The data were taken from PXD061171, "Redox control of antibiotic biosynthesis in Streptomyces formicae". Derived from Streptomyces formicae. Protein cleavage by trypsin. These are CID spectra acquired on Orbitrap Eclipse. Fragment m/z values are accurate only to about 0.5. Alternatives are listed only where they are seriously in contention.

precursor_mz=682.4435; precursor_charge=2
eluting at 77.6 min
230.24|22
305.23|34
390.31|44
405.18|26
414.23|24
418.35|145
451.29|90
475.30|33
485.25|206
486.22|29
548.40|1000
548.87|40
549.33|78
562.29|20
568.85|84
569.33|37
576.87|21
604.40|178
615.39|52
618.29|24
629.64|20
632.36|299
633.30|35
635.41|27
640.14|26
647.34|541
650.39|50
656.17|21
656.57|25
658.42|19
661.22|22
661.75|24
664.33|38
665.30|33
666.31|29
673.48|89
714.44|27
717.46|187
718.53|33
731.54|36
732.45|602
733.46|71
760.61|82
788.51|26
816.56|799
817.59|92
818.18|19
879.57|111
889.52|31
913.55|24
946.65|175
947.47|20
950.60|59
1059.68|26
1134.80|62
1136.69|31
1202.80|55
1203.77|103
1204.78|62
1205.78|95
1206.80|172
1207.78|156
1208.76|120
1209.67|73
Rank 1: (tmtpro)-LGELVPK(tmtpro) - 90% or (tmtpro)-IGELVPK(tmtpro) - 5%
Mass alone cannot separate the I and L versions.
Modified residues: a TMTpro tag on the N-terminus and a TMTpro tag on K7 | Bonds covered: 6 of 6 | Precursor neutral mass: 1362.872 Da | Order not shown by the fragments: none
What each peak is, taking the likeliest candidate: [(390.31, "a1"), (418.35, "b1"), (451.29, "y1"), (475.30, "b2"), (548.40, "y2"), (604.40, "b3"), (647.34, "y3"), (673.48, "precursor-H2O^2"), (717.46, "b4"), (718.53, "b4 iso1"), (760.61, "y4"), (788.51, "a5"), (816.56, "b5"), (817.59, "b5 iso1"), (889.52, "y5"), (913.55, "b6"), (946.65, "y6"), (947.47, "y6 iso1")]